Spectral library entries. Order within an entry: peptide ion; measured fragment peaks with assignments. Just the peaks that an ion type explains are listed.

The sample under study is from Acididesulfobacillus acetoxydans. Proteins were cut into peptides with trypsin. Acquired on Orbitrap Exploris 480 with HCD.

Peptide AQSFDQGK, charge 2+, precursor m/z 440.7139
(101.071 | 51) [immonium Q];
(120.081 | 66) [immonium F];
(129.103 | 75) [y_1-H2O];
(130.087 | 25) [y_1-NH3];
(147.114 | 40) [y_1];
(172.108 | 48) [a_2];
(183.077 | 346) [b_2-NH3];
(186.124 | 20) [y_2-H2O];
(200.104 | 316) [b_2];
(204.136 | 144) [y_2];
(207.114 | 56) [internal SF-CO];
(216.099 | 14) [internal QS];
(235.109 | 58) [internal SF];
(244.094 | 36) [internal DQ];
(263.104 | 20) [internal FD];
(269.126 | 20) [b_3-H2O];
(287.137 | 27) [b_3];
(297.650 | 22) [y_5^2];
(301.116 | 16) [internal DQG];
(314.184 | 75) [y_3-H2O];
(315.168 | 170) [y_3-NH3];
(332.195 | 194) [y_3];
(350.136 | 43) [internal SFD];
(396.190 | 141) [y_7-H2O^2];
(429.208 | 15) [y_4-H2O];
(430.196 | 51) [y_4-NH3];
(447.222 | 206) [y_4];
(478.195 | 31) [internal QSFD];
(594.291 | 177) [y_5];
(663.316 | 60) [y_6-H2O];
(664.300 | 43) [y_6-NH3];
(681.324 | 999) [y_6];
(791.373 | 15) [y_7-H2O];
(792.357 | 224) [y_7-NH3];
(809.386 | 17) [y_7]
How sure: 99%